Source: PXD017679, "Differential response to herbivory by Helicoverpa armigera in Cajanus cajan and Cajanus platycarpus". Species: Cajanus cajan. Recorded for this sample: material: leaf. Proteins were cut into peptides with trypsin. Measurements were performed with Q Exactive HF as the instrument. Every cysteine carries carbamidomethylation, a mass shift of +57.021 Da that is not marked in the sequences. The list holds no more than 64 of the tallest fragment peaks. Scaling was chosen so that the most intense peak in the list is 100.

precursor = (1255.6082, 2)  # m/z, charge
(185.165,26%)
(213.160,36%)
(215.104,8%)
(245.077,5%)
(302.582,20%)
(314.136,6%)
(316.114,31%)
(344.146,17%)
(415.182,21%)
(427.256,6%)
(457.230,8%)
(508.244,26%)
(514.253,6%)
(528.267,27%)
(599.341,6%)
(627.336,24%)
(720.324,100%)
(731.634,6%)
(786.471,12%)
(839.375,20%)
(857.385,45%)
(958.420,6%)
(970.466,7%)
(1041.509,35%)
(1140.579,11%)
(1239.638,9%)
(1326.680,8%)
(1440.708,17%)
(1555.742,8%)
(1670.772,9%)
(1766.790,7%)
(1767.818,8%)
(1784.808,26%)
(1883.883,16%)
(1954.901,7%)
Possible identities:
#1 LVVDEAVNDDNSVVALHPDTMEK (very strong, 99%)
Theoretical neutral mass: 2509.2006 Da
Matched intensity: 85%
Observed mass: 2509.202 Da
Residues the ladder does not order: L1-V2, V3-D4, P18-D19, T20-K23
Fragment ions:
185.165: a2
213.160: b2
215.104: VD internal
245.077: DE internal
314.136: PDT internal
316.114: DEA internal
344.146: VDE internal
415.182: VDEA internal
427.256: b4
508.244: y4
599.341: a6
627.336: b6
720.324: y6
839.375: y7-H2O
857.385: y7
970.466: y8
1041.509: y9
1140.579: y10
1239.638: y11
1326.680: y12
1440.708: y13
1555.742: y14
1670.772: y15
1766.790: y16-H2O
1784.808: y16
1883.883: y17
1954.901: y18